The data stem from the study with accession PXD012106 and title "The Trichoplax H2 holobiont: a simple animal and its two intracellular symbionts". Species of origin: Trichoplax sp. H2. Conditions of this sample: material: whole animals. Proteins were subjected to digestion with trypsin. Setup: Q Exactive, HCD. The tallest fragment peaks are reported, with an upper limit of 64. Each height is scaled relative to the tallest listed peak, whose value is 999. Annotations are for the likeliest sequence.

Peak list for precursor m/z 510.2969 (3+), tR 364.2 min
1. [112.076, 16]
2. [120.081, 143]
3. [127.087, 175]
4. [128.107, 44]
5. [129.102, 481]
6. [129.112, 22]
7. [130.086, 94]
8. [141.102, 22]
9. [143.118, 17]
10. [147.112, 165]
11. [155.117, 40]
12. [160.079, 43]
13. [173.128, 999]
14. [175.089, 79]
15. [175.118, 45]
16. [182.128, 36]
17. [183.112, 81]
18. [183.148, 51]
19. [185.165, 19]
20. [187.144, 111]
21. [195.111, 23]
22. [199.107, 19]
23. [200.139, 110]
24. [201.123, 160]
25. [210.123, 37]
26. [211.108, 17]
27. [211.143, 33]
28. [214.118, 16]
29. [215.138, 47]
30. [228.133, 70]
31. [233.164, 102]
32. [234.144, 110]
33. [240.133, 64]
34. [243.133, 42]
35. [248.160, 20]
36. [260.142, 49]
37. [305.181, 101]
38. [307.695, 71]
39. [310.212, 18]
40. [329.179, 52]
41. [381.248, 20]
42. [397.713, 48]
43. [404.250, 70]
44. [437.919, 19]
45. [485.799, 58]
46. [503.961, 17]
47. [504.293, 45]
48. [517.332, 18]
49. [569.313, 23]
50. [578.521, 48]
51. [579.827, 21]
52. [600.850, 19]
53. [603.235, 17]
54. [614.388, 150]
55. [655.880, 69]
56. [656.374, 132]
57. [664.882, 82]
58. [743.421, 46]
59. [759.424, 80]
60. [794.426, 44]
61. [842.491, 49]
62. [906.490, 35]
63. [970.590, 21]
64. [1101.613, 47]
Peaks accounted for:
- y1, 147.112
- y2, 234.144
- y3, 305.181
- y4, 404.250
- y5, 517.332
- y6, 614.388
- y6++, 307.695
- y7, 743.421
- y8, 842.491
- y9, 970.590
- y9++, 485.799
- y10, 1101.613
- y11++, 600.850
- y12++, 664.882
- b2, 201.123
- b3, 329.179
- y1-H2O, 129.102
- y1-NH3, 130.086
- y12-H2O++, 655.880
- y12-NH3++, 656.374
- b2-H2O, 183.112
- a2, 173.128
- precursor-H2O+++, 504.293
- internal PI-CO, 183.148
- internal QV-CO, 200.139
- internal PI, 211.143
- internal QV, 228.133
- internal MK, 260.142
- internal PIV, 310.212
- internal PIVA, 381.248
First choice: SIQVMKVEPIVASK (0.99)
PTMs: none
Chemical formula: C68H121N17O20S
Precursor error: -0.4 ppm
Neutral mass: 1527.869 Da
Order not fixed by the main ion series: S1-I2